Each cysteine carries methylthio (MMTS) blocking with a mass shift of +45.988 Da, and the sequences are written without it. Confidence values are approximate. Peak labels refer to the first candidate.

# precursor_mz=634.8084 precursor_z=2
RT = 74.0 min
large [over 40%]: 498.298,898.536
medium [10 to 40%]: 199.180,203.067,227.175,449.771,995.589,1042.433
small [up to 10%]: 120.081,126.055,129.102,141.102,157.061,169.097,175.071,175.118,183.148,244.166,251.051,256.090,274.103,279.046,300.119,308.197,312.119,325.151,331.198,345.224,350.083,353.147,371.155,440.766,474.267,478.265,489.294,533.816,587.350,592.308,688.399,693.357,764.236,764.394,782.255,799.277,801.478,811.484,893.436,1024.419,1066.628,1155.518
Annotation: [(199.180, "a2"), (1042.433, "y9"), (227.175, "b2"), (764.394, "y7"), (893.436, "y8"), (331.198, "y3"), (693.357, "y6"), (244.166, "y2"), (1155.518, "y10"), (478.265, "y4"), (592.308, "y5"), (1024.419, "y9-H2O"), (129.102, "y1-H2O"), (350.083, "internal CEA"), (120.081, "imm F")]
Peptide call: LICEATNFSPK
Probability correct: 99%
Alternatives: -
Chemical formula: C55H89N13O17S2
Calculated mass: 1267.5941 Da
Mass error: +6.4 ppm
Share of listed intensity explained: 34%
Order not shown by the fragments: P10-K11

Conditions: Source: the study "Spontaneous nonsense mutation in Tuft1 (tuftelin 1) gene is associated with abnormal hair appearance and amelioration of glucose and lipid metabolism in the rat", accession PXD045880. Origin (species): Rattus norvegicus. The sample: strain: BXH6 recombinant inbred; material: liver; genotype: Tuft1 nonsense mutant. Proteolysis: trypsin. Spectra from Orbitrap Exploris 480, fragmentation method HCD.